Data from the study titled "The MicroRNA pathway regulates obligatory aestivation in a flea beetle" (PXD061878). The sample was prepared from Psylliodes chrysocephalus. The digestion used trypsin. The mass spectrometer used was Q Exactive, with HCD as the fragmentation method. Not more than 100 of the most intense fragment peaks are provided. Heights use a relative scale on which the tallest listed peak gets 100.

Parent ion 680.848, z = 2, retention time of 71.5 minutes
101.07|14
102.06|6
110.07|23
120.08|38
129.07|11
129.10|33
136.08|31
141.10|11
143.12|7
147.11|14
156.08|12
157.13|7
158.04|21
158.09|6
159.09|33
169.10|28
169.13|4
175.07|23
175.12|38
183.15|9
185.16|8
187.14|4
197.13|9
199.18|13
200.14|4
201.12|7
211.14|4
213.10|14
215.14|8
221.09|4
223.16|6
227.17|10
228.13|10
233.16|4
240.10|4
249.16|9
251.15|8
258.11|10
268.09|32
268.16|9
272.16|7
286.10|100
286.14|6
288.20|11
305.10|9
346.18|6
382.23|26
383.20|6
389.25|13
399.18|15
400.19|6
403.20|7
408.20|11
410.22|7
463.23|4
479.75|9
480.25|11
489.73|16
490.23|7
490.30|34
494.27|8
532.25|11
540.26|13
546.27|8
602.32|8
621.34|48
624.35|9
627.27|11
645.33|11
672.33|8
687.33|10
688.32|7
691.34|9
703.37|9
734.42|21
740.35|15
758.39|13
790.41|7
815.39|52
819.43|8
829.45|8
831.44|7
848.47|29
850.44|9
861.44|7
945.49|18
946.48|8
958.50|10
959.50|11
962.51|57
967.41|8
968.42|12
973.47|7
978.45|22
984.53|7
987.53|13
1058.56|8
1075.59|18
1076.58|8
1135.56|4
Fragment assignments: {"286.10": "b2", "962.51": "y8", "621.34": "y5", "175.12": "y1", "490.30": "y4", "268.09": "b2-H2O", "848.47": "y7", "158.04": "b1", "734.42": "y6", "945.49": "y8-NH3", "1075.59": "y9", "399.18": "b3", "740.35": "b6", "101.07": "imm(Q)", "389.25": "y3", "288.20": "y2", "627.27": "b5", "258.11": "a2", "672.33": "prec-NH3 2+", "1058.56": "y9-NH3", "831.44": "y7-NH3", "102.06": "imm(E)", "346.18": "int(LMT)", "158.09": "y1-NH3"}
Possible peptides: {"[Formyl]-EQLNNLMTTLR": "90%"}
Modifications: formylation on the N-terminus
Elemental formula: C56H97N17O20S
Calculated monoisotopic mass: 1359.6816 Da
Explained intensity: 39%
Bonds covered: 10 of 10
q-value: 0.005
Taxon: Psylliodes chrysocephalus
Order not shown by the fragments: none